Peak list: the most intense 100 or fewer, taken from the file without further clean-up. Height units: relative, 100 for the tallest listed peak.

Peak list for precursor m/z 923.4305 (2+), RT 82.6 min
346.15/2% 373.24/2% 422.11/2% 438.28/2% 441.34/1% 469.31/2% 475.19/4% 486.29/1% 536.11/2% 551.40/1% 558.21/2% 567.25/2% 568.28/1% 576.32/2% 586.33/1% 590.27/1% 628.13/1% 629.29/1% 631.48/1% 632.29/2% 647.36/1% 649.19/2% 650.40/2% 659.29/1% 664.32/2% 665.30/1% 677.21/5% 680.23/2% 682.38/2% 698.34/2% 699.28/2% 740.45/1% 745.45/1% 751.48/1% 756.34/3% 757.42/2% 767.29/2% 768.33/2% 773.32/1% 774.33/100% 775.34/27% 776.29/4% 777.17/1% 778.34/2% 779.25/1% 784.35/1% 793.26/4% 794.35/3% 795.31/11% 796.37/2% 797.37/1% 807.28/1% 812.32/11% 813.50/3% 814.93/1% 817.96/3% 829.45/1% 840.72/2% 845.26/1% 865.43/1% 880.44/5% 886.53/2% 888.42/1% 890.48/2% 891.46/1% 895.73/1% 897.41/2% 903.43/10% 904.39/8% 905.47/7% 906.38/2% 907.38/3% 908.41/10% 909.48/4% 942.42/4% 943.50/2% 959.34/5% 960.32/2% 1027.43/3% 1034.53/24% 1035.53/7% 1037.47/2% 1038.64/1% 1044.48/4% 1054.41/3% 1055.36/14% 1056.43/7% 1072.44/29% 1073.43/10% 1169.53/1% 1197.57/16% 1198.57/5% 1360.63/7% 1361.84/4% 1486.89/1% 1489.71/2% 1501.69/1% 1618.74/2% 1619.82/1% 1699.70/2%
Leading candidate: INEEYYLFPSDEAQK (0.99)
Bonds covered: 6 of 14 | Source protein: Protein involved in sex pheromone biosynthesis (HNR31_003673, A0A7W0C128) | Position in protein: 269-283 | Order not fixed by the main ion series: I1-E4, L7-F8, S10-D11, E12-K15
Assigned peaks: 469.31 is b4-NH3, 475.19 is y4, 632.29 is b5-NH3, 649.19 is b5, 677.21 is y6, 756.34 is y7-H2O, 774.33 is y7, 775.34 is y7 M+1, 795.31 is b6-NH3, 796.37 is b6-NH3 M+1, 812.32 is b6, 813.50 is b6 M+1, 903.43 is y8-H2O, 907.38 is b7-H2O, 908.41 is b7-NH3, 909.48 is b7-NH3 M+1, 1034.53 is y9, 1035.53 is y9 M+1, 1044.48 is a8, 1054.41 is b8-H2O, 1055.36 is b8-NH3, 1056.43 is b8-NH3 M+1, 1072.44 is b8, 1073.43 is b8 M+1, 1197.57 is y10, 1198.57 is y10 M+1, 1360.63 is y11

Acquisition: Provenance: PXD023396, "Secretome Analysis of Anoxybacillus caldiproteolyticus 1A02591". Biological source: Thermaerobacillus caldiproteolyticus. Secreted proteases of a thermophilic deep-sea hydrothermal vent bacterium were surveyed to understand its role in organic nitrogen degradation. The strain was grown in casein medium and the culture supernatant proteome was analysed in a single run. Sample details: strain: 1A02591; material: culture supernatant (secretome); medium: casein medium (0.3% casein, 0.2% yeast extract, artificial seawater, pH 7.5); time: 12 h growth at 55°C; extract: TCA/acetone precipitated proteins, trypsin digest; genome: JAEILW000000000. Cleavage enzyme: trypsin. Data were collected with CID fragmentation on LTQ Orbitrap Elite. Fragments were measured at unit resolution, so match them within 0.5 m/z.